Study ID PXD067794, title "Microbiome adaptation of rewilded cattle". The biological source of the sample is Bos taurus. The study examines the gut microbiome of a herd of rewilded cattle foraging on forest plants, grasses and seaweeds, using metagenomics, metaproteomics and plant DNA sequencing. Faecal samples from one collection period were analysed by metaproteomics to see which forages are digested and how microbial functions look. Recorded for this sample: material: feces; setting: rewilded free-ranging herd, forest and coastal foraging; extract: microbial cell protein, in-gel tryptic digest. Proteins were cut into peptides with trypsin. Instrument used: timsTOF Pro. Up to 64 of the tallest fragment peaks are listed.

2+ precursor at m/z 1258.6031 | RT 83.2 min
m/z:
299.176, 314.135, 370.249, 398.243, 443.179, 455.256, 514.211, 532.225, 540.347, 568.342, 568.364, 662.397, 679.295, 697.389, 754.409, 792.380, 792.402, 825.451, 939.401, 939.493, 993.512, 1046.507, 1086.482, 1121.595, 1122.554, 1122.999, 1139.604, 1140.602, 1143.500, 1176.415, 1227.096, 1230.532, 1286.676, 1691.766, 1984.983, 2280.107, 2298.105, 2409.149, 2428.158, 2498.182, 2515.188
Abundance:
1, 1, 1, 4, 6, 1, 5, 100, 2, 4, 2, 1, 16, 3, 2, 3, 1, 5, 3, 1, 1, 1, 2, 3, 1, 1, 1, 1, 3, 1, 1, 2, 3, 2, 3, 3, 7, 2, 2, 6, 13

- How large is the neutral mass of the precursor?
  Take the m/z, subtract 1.00728, multiply what remains by 2, and you get 2515.192 Da.

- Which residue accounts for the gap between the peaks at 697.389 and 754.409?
  The interval measures 57.020 and matches glycine (G), residue mass 57.021.

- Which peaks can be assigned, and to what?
  299.176  b3
314.135  internal-PDT
398.243  b4
443.179  internal-PDTE
455.256  b5
514.211  y5-H2O
532.225  y5
540.347  a6
568.342  b6
679.295  y6
697.389  b7
754.409  b8
792.380  y7
825.451  b9
939.401  y8
939.493  b10
1086.482  y9
1121.595  b12-H2O
1139.604  b12
1140.602  b12 isotope
1143.500  y10
1230.532  y11
1286.676  b13
1691.766  y15
1984.983  b19
2280.107  b22-H2O
2298.105  b22
2409.149  b23-H2O

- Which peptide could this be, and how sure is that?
  NALVGIEGANSIFSGFM[+15.9949]LFPDTEA (99%)

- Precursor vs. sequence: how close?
  The mass error is -1.0 ppm, as the calculated m/z is 1258.6043.